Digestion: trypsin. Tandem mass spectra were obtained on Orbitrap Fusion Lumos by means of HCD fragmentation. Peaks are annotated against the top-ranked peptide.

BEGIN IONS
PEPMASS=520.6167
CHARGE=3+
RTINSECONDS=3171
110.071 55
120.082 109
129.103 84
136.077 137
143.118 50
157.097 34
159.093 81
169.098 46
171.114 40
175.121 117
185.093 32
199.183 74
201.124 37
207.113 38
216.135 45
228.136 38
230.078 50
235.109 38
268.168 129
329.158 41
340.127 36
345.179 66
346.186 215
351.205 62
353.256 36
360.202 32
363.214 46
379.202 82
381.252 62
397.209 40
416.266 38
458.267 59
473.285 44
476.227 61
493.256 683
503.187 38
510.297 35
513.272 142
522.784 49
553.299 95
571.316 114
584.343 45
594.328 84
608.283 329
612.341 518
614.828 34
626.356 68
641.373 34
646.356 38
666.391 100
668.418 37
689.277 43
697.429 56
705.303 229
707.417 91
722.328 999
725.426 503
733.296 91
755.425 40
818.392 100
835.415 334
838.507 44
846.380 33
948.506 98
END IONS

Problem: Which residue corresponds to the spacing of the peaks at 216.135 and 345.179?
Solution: Gap of 129.044 observed, consistent with residue mass 129.043 for glutamate (E).

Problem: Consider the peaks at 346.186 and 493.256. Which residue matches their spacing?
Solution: Spacing 147.070 -> phenylalanine (F), residue mass 147.068.

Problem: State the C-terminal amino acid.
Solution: R, that is, arginine.

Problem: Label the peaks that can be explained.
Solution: y1 at 175.121, y3 at 346.186, y4 at 493.256, y5 at 608.283, y6 at 722.328, y7 at 835.415, y8 at 948.506, b2 at 216.135, b3 at 345.179, b5 at 513.272, b6 at 612.341, b7 at 725.426, b7++ at 363.214, b8 at 838.507, y3-NH3 at 329.158, y4-NH3 at 476.227, y6-NH3 at 705.303, y7-NH3 at 818.392, b6-H2O at 594.328, b7-H2O at 707.417, a6 at 584.343, a7 at 697.429, internal AV-CO at 143.118, internal PA at 169.098, internal AV at 171.114, internal IN at 228.136, internal ND at 230.078, internal PAV at 268.168, internal PAVL at 381.252, internal EPAV at 397.209, imm F at 120.082

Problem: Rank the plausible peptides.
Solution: SKEPAVLINDFGNR
Probability correct: 0.99

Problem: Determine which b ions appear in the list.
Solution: b2, b3, b5, b6, b7 and b8.

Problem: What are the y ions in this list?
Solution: y1, y3, y4, y5, y6, y7 and y8.

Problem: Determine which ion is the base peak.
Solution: The peak at m/z 722.328 comes from y6, that is, the last 6 residues (NDFGNR), charge 1+.

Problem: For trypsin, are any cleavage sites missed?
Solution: The enzyme failed to cut after K2, giving a count of 1.